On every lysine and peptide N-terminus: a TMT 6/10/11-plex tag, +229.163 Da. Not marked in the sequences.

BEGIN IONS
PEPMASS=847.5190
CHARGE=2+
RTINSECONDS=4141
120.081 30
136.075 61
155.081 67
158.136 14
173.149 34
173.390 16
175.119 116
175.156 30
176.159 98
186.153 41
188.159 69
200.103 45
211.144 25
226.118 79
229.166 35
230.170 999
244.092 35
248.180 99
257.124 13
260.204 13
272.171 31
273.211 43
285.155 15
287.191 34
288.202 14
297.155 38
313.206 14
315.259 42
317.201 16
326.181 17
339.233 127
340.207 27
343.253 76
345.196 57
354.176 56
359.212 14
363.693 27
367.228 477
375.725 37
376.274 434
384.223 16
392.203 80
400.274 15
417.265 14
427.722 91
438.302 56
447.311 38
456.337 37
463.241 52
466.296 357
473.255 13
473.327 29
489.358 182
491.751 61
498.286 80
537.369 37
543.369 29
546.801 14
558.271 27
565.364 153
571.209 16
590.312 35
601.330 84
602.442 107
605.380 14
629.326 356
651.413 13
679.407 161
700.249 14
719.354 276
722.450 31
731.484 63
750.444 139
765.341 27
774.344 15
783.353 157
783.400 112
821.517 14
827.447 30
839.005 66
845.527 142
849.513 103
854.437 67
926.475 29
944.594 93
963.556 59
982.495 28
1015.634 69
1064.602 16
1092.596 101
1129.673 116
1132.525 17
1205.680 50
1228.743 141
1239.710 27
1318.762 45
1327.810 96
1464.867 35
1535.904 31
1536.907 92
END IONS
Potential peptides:
- HVVNAVNEILK (prob. 99%)
Monoisotopic mass: 1693.0292 Da | Mass error: -3.4 ppm | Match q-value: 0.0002 | Residues whose order the peaks leave open: none
Identified fragments:
230.170,tag ion
244.092,NE internal
285.155,VNA internal
339.233,a1
367.228,b1
375.725,b5²⁺
376.274,y1
384.223,VVNA internal
438.302,a2
466.296,b2
489.358,y2
537.369,a3
546.801,b8²⁺
565.364,b3
602.442,y3
651.413,a4
679.407,b4
722.450,a5
731.484,y4
750.444,b5
821.517,a6
839.005,precursor-NH3²⁺
845.527,y5
849.513,b6
944.594,y6
963.556,b7
1015.634,y7
1064.602,a8
1092.596,b8
1129.673,y8
1205.680,b9
1228.743,y9
1318.762,b10
1327.810,y10

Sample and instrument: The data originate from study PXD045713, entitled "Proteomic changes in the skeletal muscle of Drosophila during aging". Origin (species): Drosophila melanogaster. The sample: run type: fraction series; strain: w1118; material: thorax (skeletal muscle), male; mixed conditions: age 1 week and 8 weeks; fraction: 5. Protein digestion was performed with trypsin. Acquired on Orbitrap Fusion with HCD.